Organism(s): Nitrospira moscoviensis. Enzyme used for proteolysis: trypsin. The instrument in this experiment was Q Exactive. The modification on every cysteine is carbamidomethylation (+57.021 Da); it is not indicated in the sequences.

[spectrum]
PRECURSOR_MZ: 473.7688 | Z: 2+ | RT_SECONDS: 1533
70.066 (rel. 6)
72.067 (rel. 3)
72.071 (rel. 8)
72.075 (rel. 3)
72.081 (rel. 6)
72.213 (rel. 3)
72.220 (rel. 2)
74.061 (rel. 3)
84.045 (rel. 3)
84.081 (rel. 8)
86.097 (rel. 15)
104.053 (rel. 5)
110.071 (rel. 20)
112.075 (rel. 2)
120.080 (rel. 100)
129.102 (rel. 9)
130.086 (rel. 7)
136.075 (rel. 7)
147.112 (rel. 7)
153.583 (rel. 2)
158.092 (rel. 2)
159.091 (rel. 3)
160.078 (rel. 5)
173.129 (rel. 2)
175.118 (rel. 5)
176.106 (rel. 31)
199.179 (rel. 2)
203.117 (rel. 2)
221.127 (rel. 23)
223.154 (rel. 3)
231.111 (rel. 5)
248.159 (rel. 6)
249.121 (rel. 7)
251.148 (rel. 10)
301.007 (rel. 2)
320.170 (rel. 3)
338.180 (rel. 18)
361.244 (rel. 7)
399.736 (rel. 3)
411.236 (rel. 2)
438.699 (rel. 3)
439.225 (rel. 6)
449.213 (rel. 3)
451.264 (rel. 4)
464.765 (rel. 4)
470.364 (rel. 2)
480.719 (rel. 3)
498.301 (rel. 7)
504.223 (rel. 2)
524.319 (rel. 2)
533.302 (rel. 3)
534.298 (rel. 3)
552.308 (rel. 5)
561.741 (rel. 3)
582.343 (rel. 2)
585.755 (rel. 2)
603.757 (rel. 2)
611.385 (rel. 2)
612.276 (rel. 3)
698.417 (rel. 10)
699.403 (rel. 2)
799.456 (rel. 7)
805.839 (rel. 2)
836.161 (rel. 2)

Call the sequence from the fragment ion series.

The precursor at m/z 473.7688 with charge 2+ has a neutral mass of 945.523 Da.

y-ion ladder, read starting at the C-terminus, from H2O plus a proton (19.018):
y1 147.112: +128.094 = K
y2 248.159: +101.047 = T
y3 361.244: +113.085 = L/I
y4 498.301: +137.057 = H
y5 611.385: +113.084 = L/I
y6 698.417: +87.032 = S
y7 799.456: +101.039 = T
Gap from the last y ion to MH+: 147.07 = F

Record: peptide FTSLHLTK, matched; mass 945.528 Da, calculated. These steps cannot tell L from I.

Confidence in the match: 99%
Interpreted peaks:
74.061 imm. T
84.081 imm. K-NH3
86.097 imm. L/I
110.071 imm. H
120.080 imm. F
129.102 y1-H2O
130.086 y1-NH3
147.112 y1
221.127 a2
223.154 int(LH-CO)
231.111 b2-H2O
248.159 y2
249.121 b2
251.148 int(LH)
320.170 int(SLH-H2O)
338.180 int(SLH)
361.244 y3
439.225 int(TSLH)
451.264 int(SLHL)
464.765 precursor-H2O++
498.301 y4
611.385 y5
698.417 y6
799.456 y7